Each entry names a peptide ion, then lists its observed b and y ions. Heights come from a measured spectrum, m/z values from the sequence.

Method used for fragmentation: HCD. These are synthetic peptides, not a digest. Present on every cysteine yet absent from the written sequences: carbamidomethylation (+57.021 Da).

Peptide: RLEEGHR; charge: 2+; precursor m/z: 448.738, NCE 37
175.12 : 1.00 <y1>
270.19 : 0.02 <b2>
312.18 : 0.02 <y2>
361.68 : 0.04 <b6²⁺>
369.20 : 0.16 <y3>
370.69 : 0.04 <y6²⁺>
399.24 : 0.11 <b3>
498.24 : 0.13 <y4>
528.28 : 0.16 <b4>
585.30 : 0.37 <b5>
627.28 : 0.15 <y5>
722.36 : 0.25 <b6>
740.37 : 0.21 <y6>

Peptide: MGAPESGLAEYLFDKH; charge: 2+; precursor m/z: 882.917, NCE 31
156.08 : 1.00 <y1>
189.07 : 0.30 <b2>
260.11 : 0.17 <b3>
284.17 : 0.20 <y2>
357.16 : 0.04 <b4>
399.20 : 0.13 <y3>
486.20 : 0.04 <b5>
546.27 : 0.21 <y4>
630.26 : 0.03 <b7>
640.32 : 0.03 <y11²⁺>
659.35 : 0.09 <y5>
753.37 : 0.69 <y13²⁺>
788.89 : 0.09 <y14²⁺>
814.38 : 0.03 <b9>
817.40 : 0.06 <y15²⁺>
822.41 : 0.14 <y6>
943.42 : 0.03 <b10>
951.46 : 0.12 <y7>
1022.49 : 0.27 <y8>
1106.48 : 0.03 <b11>
1135.58 : 0.05 <y9>
1192.60 : 0.14 <y10>
1279.63 : 0.18 <y11>
1408.67 : 0.04 <y12>
1505.73 : 0.11 <y13>

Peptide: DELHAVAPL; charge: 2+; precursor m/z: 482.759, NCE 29
229.15 : 1.00 <y2>
245.08 : 0.02 <b2>
300.19 : 0.08 <y3>
368.68 : 0.02 <b7²⁺>
417.21 : 0.04 <b8²⁺>
495.22 : 0.15 <b4>
566.26 : 0.33 <b5>
665.33 : 0.40 <b6>
736.36 : 0.78 <b7>

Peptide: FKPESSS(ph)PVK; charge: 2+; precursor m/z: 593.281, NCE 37
147.11 : 0.31 <y1>
246.18 : 0.04 <y2>
276.17 : 0.38 <b2>
343.23 : 0.50 <y3>
455.70 : 0.26 <y8²⁺>
510.23 : 0.03 <y4>
519.75 : 0.05 <y9²⁺>
597.26 : 0.04 <y5>
684.30 : 0.22 <y6>
910.39 : 1.00 <y8>

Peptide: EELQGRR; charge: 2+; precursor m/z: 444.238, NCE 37
175.12 : 1.00 <y1>
258.65 : 0.06 <y4²⁺>
259.09 : 0.48 <b2>
315.20 : 0.69 <y5²⁺>
379.72 : 0.24 <y6²⁺>
388.24 : 0.19 <y3>
516.30 : 0.16 <y4>
713.36 : 0.18 <b6>

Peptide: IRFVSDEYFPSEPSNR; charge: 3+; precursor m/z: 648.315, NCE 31
175.12 : 0.02 <y1>
237.13 : 0.02 <y4²⁺>
376.19 : 0.02 <y3>
393.69 : 0.43 <y7²⁺>
424.22 : 0.02 <b7²⁺>
467.22 : 0.06 <y8²⁺>
473.25 : 0.37 <y4>
505.75 : 0.02 <b8²⁺>
516.33 : 0.02 <b4>
602.29 : 0.10 <y5>
689.32 : 0.26 <y6>
718.39 : 0.14 <b6>
786.37 : 1.00 <y7>
847.43 : 0.45 <b7>
933.44 : 0.07 <y8>
1010.49 : 0.56 <b8>
1157.56 : 0.26 <b9>

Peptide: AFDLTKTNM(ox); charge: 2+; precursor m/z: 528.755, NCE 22
166.05 : 0.07 <y1>
219.11 : 0.44 <b2>
280.10 : 0.03 <y2>
334.14 : 0.50 <b3>
381.14 : 0.04 <y3>
419.70 : 0.02 <y7²⁺>
447.22 : 0.10 <b4>
493.24 : 0.12 <y8²⁺>
509.24 : 0.16 <y4>
548.27 : 0.06 <b5>
610.29 : 0.54 <y5>
723.37 : 0.29 <y6>
777.41 : 0.02 <b7>
838.40 : 1.00 <y7>
891.46 : 0.04 <b8>
985.47 : 0.01 <y8>

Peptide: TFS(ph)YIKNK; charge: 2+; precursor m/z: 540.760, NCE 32
147.11 : 0.47 <y1>
249.12 : 1.00 <b2>
261.16 : 0.98 <y2>
333.20 : 0.03 <y5²⁺>
389.25 : 0.99 <y3>
416.12 : 0.16 <b3>
416.70 : 0.09 <y6²⁺>
502.33 : 0.72 <y4>
665.40 : 0.90 <y5>
832.40 : 0.68 <y6>
979.46 : 0.03 <y7>

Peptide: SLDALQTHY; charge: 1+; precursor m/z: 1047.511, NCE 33
201.12 : 0.11 <b2>
316.15 : 0.44 <b3>
319.14 : 1.00 <y2>
387.19 : 0.59 <b4>
420.19 : 0.58 <y3>
500.27 : 0.26 <b5>
548.25 : 0.24 <y4>
628.33 : 0.08 <b6>
661.33 : 0.16 <y5>
729.38 : 0.13 <b7>
732.37 : 0.19 <y6>
847.39 : 0.08 <y7>
866.44 : 0.17 <b8>

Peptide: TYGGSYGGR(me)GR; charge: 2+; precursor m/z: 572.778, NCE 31
175.12 : 0.10 <y1>
258.65 : 0.10 <y5²⁺>
265.12 : 0.79 <b2>
322.14 : 0.12 <b3>
340.19 : 0.10 <y6²⁺>
412.21 : 0.14 <y8²⁺>
440.72 : 1.00 <y9²⁺>
516.30 : 0.13 <y5>
522.25 : 0.86 <y10²⁺>
679.36 : 0.12 <y6>
766.40 : 0.09 <y7>
880.44 : 0.80 <y9>